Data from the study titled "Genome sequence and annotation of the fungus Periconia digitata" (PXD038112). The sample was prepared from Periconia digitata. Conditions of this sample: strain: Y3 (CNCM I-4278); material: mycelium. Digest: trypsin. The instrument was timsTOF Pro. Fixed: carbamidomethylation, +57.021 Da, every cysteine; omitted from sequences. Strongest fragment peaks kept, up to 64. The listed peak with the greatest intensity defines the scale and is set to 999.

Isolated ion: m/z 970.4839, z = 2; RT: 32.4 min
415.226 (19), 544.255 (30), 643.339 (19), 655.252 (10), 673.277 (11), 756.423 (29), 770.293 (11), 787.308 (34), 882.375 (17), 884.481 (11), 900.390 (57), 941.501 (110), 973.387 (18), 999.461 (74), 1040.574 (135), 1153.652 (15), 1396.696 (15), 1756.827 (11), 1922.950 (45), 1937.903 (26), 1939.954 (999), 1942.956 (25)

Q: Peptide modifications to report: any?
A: No, none.

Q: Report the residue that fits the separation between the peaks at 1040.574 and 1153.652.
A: The residue mass of leucine or isoleucine (L/I) is 113.084, which matches the gap of 113.078.

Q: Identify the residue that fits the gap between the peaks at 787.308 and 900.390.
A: A gap of 113.082 fits leucine or isoleucine (L/I), residue mass 113.084.

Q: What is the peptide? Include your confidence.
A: IADEDENIVGQIVEGNPK, almost certain, 99%

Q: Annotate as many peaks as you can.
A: 415.23 -> y4; 643.34 -> y6; 655.25 -> b6-H2O; 756.42 -> y7; 787.31 -> b7; 882.38 -> b8-H2O; 884.48 -> y8; 900.39 -> b8; 941.50 -> y9; 999.46 -> b9; 1040.57 -> y10; 1153.65 -> y11; 1396.70 -> b13; 1939.95 -> p

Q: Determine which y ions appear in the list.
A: y4, y6, y7, y8, y9, y10 and y11.

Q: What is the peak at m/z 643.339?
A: m/z 643.339 is labelled y6, which refers to the last 6 residues (VEGNPK), charge 1+.

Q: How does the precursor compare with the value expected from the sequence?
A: Computed m/z 970.4840, giving -0.1 ppm error.

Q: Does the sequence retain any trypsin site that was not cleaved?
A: None present.